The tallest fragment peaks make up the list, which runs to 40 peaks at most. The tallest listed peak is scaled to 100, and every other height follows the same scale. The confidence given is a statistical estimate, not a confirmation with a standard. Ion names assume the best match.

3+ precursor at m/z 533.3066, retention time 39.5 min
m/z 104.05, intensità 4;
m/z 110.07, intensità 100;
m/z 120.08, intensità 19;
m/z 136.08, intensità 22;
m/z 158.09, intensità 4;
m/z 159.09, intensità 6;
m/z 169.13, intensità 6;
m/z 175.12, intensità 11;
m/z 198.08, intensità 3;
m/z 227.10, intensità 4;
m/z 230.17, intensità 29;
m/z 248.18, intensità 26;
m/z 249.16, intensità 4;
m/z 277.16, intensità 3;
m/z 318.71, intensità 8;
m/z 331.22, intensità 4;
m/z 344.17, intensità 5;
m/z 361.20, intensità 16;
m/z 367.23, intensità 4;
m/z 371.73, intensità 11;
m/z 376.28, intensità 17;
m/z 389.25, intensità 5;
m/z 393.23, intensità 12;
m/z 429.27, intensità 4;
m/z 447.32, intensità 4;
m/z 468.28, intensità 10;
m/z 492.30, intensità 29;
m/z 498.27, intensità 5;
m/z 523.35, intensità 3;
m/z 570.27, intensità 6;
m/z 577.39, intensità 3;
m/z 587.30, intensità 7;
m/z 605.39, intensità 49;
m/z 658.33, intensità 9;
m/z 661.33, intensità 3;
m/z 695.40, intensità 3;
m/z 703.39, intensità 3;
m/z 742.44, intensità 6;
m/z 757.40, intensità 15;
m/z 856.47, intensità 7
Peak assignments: 110.07 H immonium | 136.08 Y immonium | 158.09 y_1-NH3 | 159.09 W immonium | 175.12 y_1 | 227.10 PE internal | 230.17 intact tag | 344.17 y_2-NH3 | 361.20 y_2 | 371.73 b_4 2+ | 393.23 b_1 | 492.30 b_2 | 570.27 y_4-NH3 | 577.39 a_3 | 587.30 y_4 | 605.39 b_3 | 658.33 y_5 | 742.44 b_4 | 757.40 y_6 | 856.47 y_7
First choice: (tmt)-YVLHVVAPEWR (confidence 0.99)
PTMs: a TMT 6/10/11-plex tag on the N-terminus
Molecular formula: C74[13C]4H117N18[15N]O17
Calculated monoisotopic mass: 1596.8979 Da
Matched intensity: 72%
From protein: Protein mono-ADP-ribosyltransferase PARP14 (PARP14, Q460N5)
Residues: 1088-1098
Species: Homo sapiens
Precursor neutral mass: 1596.898 Da

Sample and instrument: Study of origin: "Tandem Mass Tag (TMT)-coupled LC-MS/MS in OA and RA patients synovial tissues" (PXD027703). Organism of origin: Homo sapiens. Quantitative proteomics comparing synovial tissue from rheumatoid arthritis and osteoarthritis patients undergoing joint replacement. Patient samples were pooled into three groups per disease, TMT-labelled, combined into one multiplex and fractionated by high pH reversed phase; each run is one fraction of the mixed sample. The proteins were cleaved with trypsin. Mass spectrometer Q Exactive, fragmentation HCD.